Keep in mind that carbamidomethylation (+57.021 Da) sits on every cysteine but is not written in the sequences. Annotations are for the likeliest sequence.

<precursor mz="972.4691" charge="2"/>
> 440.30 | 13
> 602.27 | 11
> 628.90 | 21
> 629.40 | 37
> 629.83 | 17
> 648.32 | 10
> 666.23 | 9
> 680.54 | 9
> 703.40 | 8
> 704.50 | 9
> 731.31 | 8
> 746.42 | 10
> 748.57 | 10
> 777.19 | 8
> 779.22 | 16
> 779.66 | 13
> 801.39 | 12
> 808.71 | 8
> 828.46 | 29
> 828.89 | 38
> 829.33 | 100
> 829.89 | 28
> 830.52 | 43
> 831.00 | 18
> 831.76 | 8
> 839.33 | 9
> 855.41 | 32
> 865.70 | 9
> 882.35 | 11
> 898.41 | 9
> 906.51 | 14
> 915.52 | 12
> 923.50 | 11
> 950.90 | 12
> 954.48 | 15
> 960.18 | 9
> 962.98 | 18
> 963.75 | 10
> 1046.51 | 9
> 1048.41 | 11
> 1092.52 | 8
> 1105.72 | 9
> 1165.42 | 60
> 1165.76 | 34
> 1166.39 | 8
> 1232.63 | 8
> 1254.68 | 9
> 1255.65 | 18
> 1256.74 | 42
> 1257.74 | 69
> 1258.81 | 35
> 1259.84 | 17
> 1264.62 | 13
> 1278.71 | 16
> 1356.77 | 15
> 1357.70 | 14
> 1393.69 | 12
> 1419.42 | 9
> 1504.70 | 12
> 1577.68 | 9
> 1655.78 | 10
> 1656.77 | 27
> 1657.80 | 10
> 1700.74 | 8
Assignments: y4 = 440.30, y8 = 898.41, y11 +PAV = 1165.42, y12 +L = 1278.71, y13 +D = 1393.69, y16++ +QGM = 855.41, b6 = 666.23, b7 +L = 779.22, b10 +PAV = 1046.51, b14 = 1504.70, b16 +PV = 1700.74, b6-H2O = 648.32
Suggested sequence: YAQGMDLPAVDEDVPVPK
Confidence: 0.90
Competing matches: none found
Calculated monoisotopic mass: 1942.9346 Da
Mass error: -5.6 ppm
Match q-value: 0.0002
Protein: Uncharacterized protein (AB1Y20_022461, A0AB34JJ19)
Protein positions: 169-186
Species: Prymnesium parvum
Observed mass: 1942.924 Da

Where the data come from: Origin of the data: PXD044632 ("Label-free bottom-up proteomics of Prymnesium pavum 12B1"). Species: Prymnesium parvum. Protease used: trypsin. For these measurements the instrument was Orbitrap Fusion and fragmentation was done by CID. Fragments were measured at unit resolution, so match them within 0.5 m/z.